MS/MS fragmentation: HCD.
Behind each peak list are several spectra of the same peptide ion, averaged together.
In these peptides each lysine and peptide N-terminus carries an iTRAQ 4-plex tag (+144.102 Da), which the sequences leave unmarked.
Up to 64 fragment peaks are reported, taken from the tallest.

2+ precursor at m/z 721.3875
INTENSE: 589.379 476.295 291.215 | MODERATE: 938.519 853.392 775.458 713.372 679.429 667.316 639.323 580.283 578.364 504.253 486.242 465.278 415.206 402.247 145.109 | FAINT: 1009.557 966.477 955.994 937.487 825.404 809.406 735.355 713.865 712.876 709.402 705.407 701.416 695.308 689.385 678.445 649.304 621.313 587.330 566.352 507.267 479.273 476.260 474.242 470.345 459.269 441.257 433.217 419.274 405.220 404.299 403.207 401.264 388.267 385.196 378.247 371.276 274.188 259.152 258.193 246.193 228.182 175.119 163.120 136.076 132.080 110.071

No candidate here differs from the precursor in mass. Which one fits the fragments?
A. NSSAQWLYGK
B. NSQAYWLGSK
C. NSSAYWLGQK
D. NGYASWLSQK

Choice C, NSSAYWLGQK.

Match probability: 99%
Annotation:
Imm-Y	136.076
whole tag	145.109
b1	259.152
y1-NH3	274.188
y1	291.215
y2-H2O	401.264
y2-NH3	402.247
a3	405.220
b3-H2O	415.206
y2	419.274
b3	433.217
y3-NH3	459.269
a4	476.260
y3	476.295
b4-H2O	486.242
b4	504.253
y4	589.379
a5	639.323
b5-H2O	649.304
b5	667.316
parent-NH3++	712.876
parent-NH3++ 13C	713.372
parent-NH3++ 13C2	713.865
y5	775.458
a6	825.404
b6	853.392
y6	938.519
b7	966.477
y7	1009.557